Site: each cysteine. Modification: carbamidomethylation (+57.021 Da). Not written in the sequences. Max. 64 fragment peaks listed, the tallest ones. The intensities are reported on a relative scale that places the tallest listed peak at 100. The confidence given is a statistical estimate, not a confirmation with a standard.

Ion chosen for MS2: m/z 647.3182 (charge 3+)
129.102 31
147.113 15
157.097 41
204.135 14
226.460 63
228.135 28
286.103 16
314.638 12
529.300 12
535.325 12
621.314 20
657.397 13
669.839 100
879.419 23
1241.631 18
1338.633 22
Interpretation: VGAADSTPPADWDKPLDGK, probability 0.90
Elemental formula: C85H130N22O30 | Error: +0.2 ppm | Backbone bonds with an ion: 8 of 18 | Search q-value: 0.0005 | Precursor neutral mass: 1938.933 Da
Peaks accounted for: {"a2": 129.102, "y1": 147.113, "b2": 157.097, "y2": 204.135, "b3": 228.135, "y5": 529.300, "y11++": 621.314, "y6": 657.397, "y12++": 669.839, "y11": 1241.631}

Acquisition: The sample: organism: Mycobacterium smegmatis; material: cell lysate immunoprecipitate; treatment: anti-FLAG pull-down; time: 12 h growth. Peptides were generated by digestion with trypsin. For these measurements the instrument was orbitrap and fragmentation was done by HCD.